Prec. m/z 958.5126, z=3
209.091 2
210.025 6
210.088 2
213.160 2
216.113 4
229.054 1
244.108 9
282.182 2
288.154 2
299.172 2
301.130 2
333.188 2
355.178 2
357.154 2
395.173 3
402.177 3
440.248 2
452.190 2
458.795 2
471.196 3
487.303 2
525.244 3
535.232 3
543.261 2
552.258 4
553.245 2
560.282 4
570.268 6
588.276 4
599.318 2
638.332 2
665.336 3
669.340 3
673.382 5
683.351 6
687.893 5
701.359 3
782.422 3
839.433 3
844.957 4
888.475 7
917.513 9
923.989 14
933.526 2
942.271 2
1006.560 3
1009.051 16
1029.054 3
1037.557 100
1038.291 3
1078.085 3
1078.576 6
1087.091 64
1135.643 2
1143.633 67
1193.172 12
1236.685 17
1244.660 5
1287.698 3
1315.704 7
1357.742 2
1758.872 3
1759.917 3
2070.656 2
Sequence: GWGTSVIVGVAASGQEISTRPFQLVTGR (prob. 99%)
Modified residues: none; Precursor error: -1.2 ppm; Share of listed intensity explained: 82%; Backbone bonds with an ion: 14 of 27; Neutral mass: 2872.516 Da
Assigned peaks: internal-VI at 213.16; a2 at 216.11; b2 at 244.11; internal-TSV at 288.15; internal-GVAA at 299.17; b3 at 301.13; y3 at 333.19; b4 at 402.18; b5-H2O at 471.20; a6 at 560.28; b6-H2O at 570.27; b6 at 588.28; b7-H2O at 683.35; y12++ at 687.89; b7 at 701.36; b8-H2O at 782.42; b9-H2O at 839.43; y15++ at 844.96; y16++ at 888.48; y8 at 917.51; y17++ at 923.99; y19++ at 1009.05; y20-NH3++ at 1029.05; y20++ at 1037.56; y21-H2O++ at 1078.09; y21-NH3++ at 1078.58; y21++ at 1087.09; y22++ at 1143.63; y23++ at 1193.17; y24++ at 1236.69; y26++ at 1315.70

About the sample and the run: The origin of the sample is Arabidopsis thaliana. Recorded for this sample: strain: Col-0; material: seedlings; time: 2 weeks old. Enzymatic digestion was performed using trypsin. Setup: Q Exactive, HCD.